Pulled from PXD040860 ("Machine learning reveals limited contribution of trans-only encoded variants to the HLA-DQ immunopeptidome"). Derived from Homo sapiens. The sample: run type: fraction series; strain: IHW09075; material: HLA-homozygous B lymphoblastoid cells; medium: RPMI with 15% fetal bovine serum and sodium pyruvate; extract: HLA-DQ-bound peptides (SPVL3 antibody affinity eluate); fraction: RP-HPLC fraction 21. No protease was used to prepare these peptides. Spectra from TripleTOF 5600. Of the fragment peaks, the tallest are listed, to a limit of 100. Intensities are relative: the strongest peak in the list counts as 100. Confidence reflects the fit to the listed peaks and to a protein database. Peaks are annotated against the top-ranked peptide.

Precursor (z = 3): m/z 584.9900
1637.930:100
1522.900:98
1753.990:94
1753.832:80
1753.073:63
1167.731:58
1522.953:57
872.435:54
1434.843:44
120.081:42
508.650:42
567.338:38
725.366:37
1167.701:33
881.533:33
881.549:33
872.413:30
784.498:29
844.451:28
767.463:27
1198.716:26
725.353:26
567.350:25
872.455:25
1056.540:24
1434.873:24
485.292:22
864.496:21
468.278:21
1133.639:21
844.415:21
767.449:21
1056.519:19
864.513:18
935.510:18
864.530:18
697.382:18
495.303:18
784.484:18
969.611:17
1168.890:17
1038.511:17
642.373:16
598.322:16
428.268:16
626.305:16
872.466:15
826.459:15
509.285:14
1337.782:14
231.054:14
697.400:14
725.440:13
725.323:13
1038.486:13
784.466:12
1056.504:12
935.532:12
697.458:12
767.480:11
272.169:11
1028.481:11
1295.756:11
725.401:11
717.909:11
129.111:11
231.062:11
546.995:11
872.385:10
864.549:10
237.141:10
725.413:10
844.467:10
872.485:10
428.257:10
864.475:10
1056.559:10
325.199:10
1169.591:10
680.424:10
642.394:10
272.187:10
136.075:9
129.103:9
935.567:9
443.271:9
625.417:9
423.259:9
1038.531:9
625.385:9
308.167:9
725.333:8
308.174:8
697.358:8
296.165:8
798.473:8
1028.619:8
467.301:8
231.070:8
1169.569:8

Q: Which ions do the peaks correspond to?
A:
272.169: y2 +PR
428.268: y3 +R
485.292: y4 +G
697.458: y6 +IV
784.484: y7 +S
881.533: y8 +P
1028.619: y9 +F
1198.716: y11 +AV
1522.900: y14 +APR
1637.930: y15 +D
231.062: b2 +DD
626.305: b6
725.353: b7 +V
872.435: b8 +F
1056.504: b10 +PS
1169.591: b11 +I
468.278: y4-NH3
567.338: y5-NH3
680.424: y6-NH3
767.449: y7-NH3
864.513: y8-NH3
1337.782: y12-NH3
1434.843: y13-NH3
717.909: y13-NH3++
1038.511: b10-H2O
697.358: a7
325.199: int(APR)
120.081: imm F
129.111: imm R

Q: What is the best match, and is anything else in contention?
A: {"DDAPRAVFPSIVGRPR": "firm, 99%"}

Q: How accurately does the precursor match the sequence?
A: The error is +2.9 ppm relative to the theoretical m/z of 584.9883.

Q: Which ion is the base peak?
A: The peak at m/z 1637.930 is the ion y15, which here means the last 15 residues (DAPRAVFPSIVGRPR), charge 1+.